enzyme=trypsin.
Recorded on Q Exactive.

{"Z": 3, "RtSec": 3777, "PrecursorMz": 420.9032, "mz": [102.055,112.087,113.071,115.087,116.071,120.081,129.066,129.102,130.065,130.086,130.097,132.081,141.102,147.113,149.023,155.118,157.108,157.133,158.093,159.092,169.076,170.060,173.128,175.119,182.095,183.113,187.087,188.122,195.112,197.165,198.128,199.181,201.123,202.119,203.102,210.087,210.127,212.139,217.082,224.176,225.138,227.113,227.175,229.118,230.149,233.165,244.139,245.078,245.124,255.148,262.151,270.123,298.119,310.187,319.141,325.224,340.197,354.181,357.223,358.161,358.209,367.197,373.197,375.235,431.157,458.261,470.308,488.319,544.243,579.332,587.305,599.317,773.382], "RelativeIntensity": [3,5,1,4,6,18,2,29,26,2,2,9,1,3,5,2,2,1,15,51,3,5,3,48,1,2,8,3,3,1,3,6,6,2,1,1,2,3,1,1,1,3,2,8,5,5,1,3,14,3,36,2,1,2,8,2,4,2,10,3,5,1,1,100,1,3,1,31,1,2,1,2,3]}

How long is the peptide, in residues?
10 residues in total.

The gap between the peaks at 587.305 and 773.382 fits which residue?
A difference of 186.077 is observed; it matches tryptophan (W), residue mass 186.079.

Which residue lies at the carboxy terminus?
Arginine, i.e. R.

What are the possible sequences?
TKLDEWILSR
Chance of being right: 0.99

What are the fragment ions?
mz,ion
102.055,imm E
112.087,imm R-NH3
157.108,y1-H2O
158.093,y1-NH3
159.092,imm W
173.128,internal LS-CO
175.119,y1
183.113,internal LS-H2O
188.122,y3^2+
199.181,internal IL-CO
201.123,internal LS
212.139,b2-H2O
217.082,internal DE-CO
227.175,internal IL
229.118,internal LD
230.149,b2
244.139,y2-H2O
245.078,internal DE
245.124,y2-NH3
262.151,y2
325.224,b3-H2O
357.223,y3-H2O
358.161,internal LDE
358.209,y3-NH3
375.235,y3
431.157,internal DEW
458.261,b4
470.308,y4-H2O
488.319,y4
544.243,internal LDEW
587.305,b5
773.382,b6

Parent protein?
Isoleucine--tRNA ligase (ileS, A0A0B6AVD3), residues 672 to 681.